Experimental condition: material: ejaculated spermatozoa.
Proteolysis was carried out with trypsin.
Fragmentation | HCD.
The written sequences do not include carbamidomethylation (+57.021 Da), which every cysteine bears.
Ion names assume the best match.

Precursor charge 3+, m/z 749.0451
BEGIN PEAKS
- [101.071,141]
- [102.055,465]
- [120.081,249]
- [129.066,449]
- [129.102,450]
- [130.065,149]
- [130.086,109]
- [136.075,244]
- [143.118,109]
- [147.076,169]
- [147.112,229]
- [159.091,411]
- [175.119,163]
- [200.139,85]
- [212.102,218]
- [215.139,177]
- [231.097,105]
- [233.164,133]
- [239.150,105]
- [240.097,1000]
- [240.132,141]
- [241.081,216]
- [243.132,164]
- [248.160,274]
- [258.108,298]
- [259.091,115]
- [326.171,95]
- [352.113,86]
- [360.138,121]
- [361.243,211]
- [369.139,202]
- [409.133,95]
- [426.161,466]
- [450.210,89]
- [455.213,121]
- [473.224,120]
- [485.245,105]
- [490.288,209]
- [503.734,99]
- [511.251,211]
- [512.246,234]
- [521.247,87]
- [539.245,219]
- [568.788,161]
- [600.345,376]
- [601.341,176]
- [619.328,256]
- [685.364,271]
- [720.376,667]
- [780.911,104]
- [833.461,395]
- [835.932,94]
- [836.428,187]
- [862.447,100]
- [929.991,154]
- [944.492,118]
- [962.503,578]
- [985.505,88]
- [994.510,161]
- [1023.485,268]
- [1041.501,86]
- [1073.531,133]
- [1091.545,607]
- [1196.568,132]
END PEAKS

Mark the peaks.
* 147.112 = y_1
* 248.160 = y_2
* 361.243 = y_3
* 490.288 = y_4
* 619.328 = y_5
* 720.376 = y_6
* 833.461 = y_7
* 962.503 = y_8
* 1091.545 = y_9
* 780.911 = y_13^2
* 929.991 = y_16^2
* 994.510 = y_17^2
* 258.108 = b_2
* 1041.501 = b_9
* 521.247 = b_9^2
* 129.102 = y_1-H2O
* 130.086 = y_1-NH3
* 944.492 = y_8-H2O
* 1073.531 = y_9-H2O
* 835.932 = y_14-H2O^2
* 836.428 = y_14-NH3^2
* 985.505 = y_17-H2O^2
* 240.097 = b_2-H2O
* 241.081 = b_2-NH3
* 369.139 = b_3-H2O
* 426.161 = b_4-H2O
* 539.245 = b_5-H2O
* 1023.485 = b_9-H2O
* 512.246 = b_9-H2O^2
* 568.788 = b_10-H2O^2
* 102.055 = a_1
* 215.139 = internal LT
* 231.097 = internal TE
* 243.132 = internal LE
* 259.091 = internal EE
* 360.138 = internal TEE
* 473.224 = internal EELT
* 485.245 = internal QKNN
* 101.071 = imm Q

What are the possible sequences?
EQEGIQKNNLEELTEELTK
Confidence in the match: confident, 99%
Other possibilities: none close

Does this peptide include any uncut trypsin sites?
Yes, 1: after K7.

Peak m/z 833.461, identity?
It is y_7 at m/z 833.461: the last 7 residues (LTEELTK), charge 1+.

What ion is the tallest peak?
Ion b_2-H2O is the peak at m/z 240.097: the first 2 residues (EQ), charge 1+ after loss of water.